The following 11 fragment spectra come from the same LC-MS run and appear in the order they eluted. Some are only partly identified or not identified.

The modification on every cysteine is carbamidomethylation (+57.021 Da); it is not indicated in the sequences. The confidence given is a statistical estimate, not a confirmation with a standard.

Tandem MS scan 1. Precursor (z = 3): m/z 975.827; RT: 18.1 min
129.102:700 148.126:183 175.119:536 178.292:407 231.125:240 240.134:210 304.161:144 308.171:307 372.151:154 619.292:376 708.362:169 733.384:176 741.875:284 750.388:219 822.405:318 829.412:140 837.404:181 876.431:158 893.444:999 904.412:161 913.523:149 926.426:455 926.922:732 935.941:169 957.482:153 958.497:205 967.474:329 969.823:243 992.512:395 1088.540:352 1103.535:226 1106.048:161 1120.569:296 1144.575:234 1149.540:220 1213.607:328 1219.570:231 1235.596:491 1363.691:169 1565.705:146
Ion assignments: y1+ (175.119); y2+ (304.161); y6+ (708.362); y7+ (822.405); y8+ (893.444); y9+ (992.512); y10+ (1120.569); y11+ (1235.596); y12+ (1363.691); y16++ (876.431); y20++ (1144.575); b3+ (372.151); b6+ (750.388); y10-NH3+ (1103.535); b5-H2O+ (619.292)
Best match: ENQKHIYFITGETKDQVANSAFVER as its M+1 isotope
Confidence in the match: very high
PTMs: none
Calculated mass: 2923.4464 Da
From protein: Heat shock protein HSP 90-alpha (Hsp90aa1, P07901)
Taxon: Mus musculus

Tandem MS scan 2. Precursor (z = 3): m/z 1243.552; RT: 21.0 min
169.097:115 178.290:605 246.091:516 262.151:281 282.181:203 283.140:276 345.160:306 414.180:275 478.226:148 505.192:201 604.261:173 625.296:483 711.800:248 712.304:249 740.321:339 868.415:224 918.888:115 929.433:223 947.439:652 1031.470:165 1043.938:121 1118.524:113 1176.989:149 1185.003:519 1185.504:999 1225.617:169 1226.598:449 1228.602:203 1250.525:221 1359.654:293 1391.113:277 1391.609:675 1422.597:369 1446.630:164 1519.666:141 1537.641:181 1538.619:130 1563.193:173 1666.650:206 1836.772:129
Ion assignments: y2+ (262.151); y4+ (478.226); y5+ (625.296); y6+ (740.321); y7+ (868.415); y8+ (1031.470); y9+ (1118.524); y12+ (1422.597); y12++ (711.800); y14+ (1666.650); y16+ (1836.772); y16++ (918.888); y18++ (1043.938); y21++ (1185.003); y22++ (1250.525); y25++ (1391.113); b2+ (246.091); b3+ (345.160); b4+ (505.192); b5+ (604.261); b8+ (947.439); b12+ (1359.654); y26-NH3++ (1446.630); b8-H2O+ (929.433); internal PA (169.097); internal PAI (282.181); internal PGQ (283.140); internal MPGQ (414.180); y12++ M+1 (712.304); y21++ M+1 (1185.504); y25++ M+1 (1391.609)
Best match: MNVCVSKQPAIMPGQSYGLEDGSCSYKDFSESR as its M+1 isotope
Confidence in the match: low
Runners-up: MNVCVSKQPAIMPGQ(deam)SYGLEDGSCSYKDFSESR (very low)
The 1 Da shift has two readings: isotope or deamidation.
From protein: Heterogeneous nuclear ribonucleoprotein L (Hnrnpl, Q8R081)
Taxon: Mus musculus

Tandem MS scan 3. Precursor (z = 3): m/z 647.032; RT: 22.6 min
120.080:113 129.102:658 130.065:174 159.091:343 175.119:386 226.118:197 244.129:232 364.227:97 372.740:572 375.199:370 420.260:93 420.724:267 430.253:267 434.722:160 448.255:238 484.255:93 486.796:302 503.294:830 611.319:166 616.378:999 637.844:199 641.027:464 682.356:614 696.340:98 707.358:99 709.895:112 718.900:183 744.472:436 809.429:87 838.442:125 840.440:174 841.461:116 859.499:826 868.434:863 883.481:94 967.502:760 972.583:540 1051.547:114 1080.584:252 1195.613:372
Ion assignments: no ion series assigned
Best match: none found

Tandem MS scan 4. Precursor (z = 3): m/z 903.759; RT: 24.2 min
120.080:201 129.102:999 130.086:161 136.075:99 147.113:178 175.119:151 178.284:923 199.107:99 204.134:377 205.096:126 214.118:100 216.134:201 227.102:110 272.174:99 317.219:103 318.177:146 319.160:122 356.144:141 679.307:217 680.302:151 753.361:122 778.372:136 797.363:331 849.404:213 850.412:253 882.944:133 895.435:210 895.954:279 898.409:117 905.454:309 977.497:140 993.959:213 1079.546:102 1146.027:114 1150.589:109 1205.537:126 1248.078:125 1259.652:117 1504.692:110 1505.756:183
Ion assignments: y1+ (147.113); y2+ (204.134); y3+ (319.160); y6+ (680.302); y8+ (850.412); y10+ (1079.546); y11+ (1150.589); y14++ (753.361); y18++ (993.959); b2+ (216.134); y1-H2O+ (129.102); y1-NH3+ (130.086); b2-NH3+ (199.107); internal PEE (356.144); immonium F (120.080)
Best match: SKGFGFVCFSSPEEATKAVTEMN(deam)GK
Confidence in the match: low

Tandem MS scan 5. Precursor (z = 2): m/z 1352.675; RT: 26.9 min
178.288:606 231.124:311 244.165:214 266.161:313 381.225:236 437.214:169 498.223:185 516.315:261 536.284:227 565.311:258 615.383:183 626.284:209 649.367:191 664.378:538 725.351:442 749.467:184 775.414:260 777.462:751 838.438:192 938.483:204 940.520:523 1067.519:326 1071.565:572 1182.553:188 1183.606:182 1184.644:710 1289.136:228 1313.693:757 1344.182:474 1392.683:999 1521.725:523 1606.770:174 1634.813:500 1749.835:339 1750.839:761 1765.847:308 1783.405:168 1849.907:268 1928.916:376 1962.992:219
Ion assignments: y2+ (244.165); y3+ (381.225); y16+ (1749.835); b14+ (1521.725); b5-NH3+ (498.223); b6-H2O+ (626.284); b7-H2O+ (725.351); b8-H2O+ (838.438); b9-NH3+ (938.483)
Best match: QTVADQ(deam)VLVGSYCVFSNQGGLVHPK
Confidence in the match: very low
Runners-up: QTVADQVLVGSYCVFSNQ(deam)GGLVHPK (very low); QTVADQVLVGSYCVFSN(deam)QGGLVHPK (very low)
The fragments leave the site open.

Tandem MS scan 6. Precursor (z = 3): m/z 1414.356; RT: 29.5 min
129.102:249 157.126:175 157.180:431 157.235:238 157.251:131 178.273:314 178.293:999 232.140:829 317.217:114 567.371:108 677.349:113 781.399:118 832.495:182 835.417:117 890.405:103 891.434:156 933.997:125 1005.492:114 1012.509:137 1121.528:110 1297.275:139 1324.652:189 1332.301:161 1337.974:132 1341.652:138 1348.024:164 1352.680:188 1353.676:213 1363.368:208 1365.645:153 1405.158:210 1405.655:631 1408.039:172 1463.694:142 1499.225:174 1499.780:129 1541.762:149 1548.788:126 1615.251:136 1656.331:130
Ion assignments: y3+ (317.217); y5+ (567.371); y11+ (1341.652); y13+ (1541.762); y14++ (835.417); b11+ (1324.652); b15++ (891.434); y1-H2O+ (129.102); b19-H2O++ (1121.528)
Best match: TKPIWTRNPDDITNEEYGEFYKSLTNDWEEHLAVK as its M+2 isotope
Confidence in the match: low

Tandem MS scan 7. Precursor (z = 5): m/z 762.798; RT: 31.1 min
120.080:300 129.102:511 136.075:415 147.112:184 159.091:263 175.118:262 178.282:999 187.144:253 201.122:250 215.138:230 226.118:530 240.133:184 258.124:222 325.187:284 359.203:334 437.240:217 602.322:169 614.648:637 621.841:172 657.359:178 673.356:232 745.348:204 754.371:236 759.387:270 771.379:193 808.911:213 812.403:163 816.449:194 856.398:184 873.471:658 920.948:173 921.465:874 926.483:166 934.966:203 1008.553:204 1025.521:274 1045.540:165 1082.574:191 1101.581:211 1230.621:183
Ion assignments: y1+ (175.118); y7+ (816.449); y8+ (873.471); y8++ (437.240); y10+ (1101.581); y11+ (1230.621); y13++ (759.387); y14++ (808.911); y16++ (921.465); y16+++ (614.648); b2+ (258.124); b14++ (771.379); b17++ (934.966); b15-NH3++ (812.403); internal LS (201.122); internal PQ (226.118); internal VPQ (325.187); immonium W (159.091)
Best match: WALSQSNPSALRETVVEVPQVTWEDIGGLEDVKR as its M+1 isotope
Confidence in the match: high
PTMs: none
Calculated mass: 3807.9432 Da
From protein: Transitional endoplasmic reticulum ATPase (Vcp, Q01853)
Taxon: Mus musculus

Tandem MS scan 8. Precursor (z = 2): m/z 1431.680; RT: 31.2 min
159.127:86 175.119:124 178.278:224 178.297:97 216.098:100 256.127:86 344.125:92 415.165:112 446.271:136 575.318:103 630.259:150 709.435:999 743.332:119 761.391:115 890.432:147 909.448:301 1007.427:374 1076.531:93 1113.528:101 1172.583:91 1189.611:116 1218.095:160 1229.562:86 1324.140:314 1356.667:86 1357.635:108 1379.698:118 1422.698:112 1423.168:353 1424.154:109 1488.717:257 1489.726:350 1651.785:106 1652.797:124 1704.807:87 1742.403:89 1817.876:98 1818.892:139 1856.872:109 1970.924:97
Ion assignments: y1+ (175.119); y6+ (709.435); y9+ (1113.528); y11+ (1356.667); y15+ (1818.892); y21++ (1218.095); y23++ (1324.140); b2+ (216.098); b6+ (630.259); b7+ (743.332); prec-H2O++ (1422.698); prec-NH3++ (1423.168); internal PDM (344.125); internal PDMA (415.165)
Best match: SQPDMAIMAVN(deam)TFVKDCEDPNPLIR
Confidence in the match: low

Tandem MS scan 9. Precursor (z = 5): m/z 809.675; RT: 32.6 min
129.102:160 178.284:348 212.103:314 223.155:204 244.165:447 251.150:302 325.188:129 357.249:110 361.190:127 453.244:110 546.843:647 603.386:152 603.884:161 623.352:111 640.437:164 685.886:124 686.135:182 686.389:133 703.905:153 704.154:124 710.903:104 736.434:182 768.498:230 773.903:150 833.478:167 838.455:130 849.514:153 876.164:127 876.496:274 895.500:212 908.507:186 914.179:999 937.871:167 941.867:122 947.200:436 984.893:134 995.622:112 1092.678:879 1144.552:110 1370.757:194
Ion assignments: y2+ (244.165); y3+ (357.249); y6+ (640.437); y7+ (768.498); y9+ (995.622); y10+ (1092.678); y10++ (546.843); y11++ (603.386); b2+ (251.150); b13++ (773.903); b17+++ (686.389); b22+++ (833.478); b23+++ (876.164); b25++ (1370.757); b25+++ (914.179); b26+++ (947.200); b27+++ (984.893); y1-H2O+ (129.102); a2+ (223.155); internal PN (212.103); internal LPN (325.188); internal PNIQ (453.244); internal PNIQAV (623.352); y11++ M+1 (603.884); b23+++ M+1 (876.496)
Best match: HLQLAIRNDEELNKLLRGVTIAQGGVLPNIQAVLLPK
Confidence in the match: low

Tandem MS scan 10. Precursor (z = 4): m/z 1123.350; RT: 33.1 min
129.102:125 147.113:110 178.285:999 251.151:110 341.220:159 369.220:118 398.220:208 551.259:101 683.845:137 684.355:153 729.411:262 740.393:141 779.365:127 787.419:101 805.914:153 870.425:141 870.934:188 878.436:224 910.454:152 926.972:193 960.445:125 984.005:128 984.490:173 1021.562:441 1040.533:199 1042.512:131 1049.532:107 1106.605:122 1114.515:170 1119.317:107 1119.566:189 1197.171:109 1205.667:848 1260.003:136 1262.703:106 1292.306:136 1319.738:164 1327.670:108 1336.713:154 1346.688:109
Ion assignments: y6+ (729.411); y17++ (1021.562); y19++ (1106.605); y21++ (1205.667); b13++ (683.845); b14++ (740.393); b15++ (805.914); b16++ (870.425); b17++ (926.972); b18++ (984.005); b19++ (1040.533); y21-NH3++ (1197.171); internal LNL (341.220); b16++ M+1 (870.934)
Best match: GIVKHLEGMSDQAIMELNLPTGIPIVYELDQNLKPTKPMR as its M+1 isotope
Confidence in the match: high
PTMs: none
Calculated mass: 4488.3583 Da
From protein: Phosphoglycerate mutase 2 (Pgam2, O70250)
Taxon: Mus musculus

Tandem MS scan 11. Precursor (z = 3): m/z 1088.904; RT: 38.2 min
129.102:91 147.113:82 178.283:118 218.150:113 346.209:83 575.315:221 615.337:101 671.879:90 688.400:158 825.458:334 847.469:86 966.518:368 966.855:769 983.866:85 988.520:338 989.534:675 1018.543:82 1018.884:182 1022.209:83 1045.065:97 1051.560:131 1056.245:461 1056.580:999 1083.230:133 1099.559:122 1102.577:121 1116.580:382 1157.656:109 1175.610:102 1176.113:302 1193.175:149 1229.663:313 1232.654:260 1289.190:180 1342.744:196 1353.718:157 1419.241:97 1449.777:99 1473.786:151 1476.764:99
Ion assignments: no ion series assigned
Best match: unknown

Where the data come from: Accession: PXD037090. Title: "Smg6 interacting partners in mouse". Biological source: Mus musculus. The study asks how the NMD endonuclease SMG6 acts in male germ cells and whether it links to the chromatoid body and the piRNA pathway. Testis lysates from adult mice were immunoprecipitated with anti-SMG6, anti-SMG7 or rabbit IgG control, and the bound proteins were identified by mass spectrometry. Experimental condition: material: chromatoid body from testis; genotype: control (Smg6 floxed, Ngn3-Cre negative); extract: DDX4 immunoprecipitation (chromatoid body isolation). Digestion: trypsin. Instrument used: LTQ Orbitrap Elite. Fragmentation used: HCD.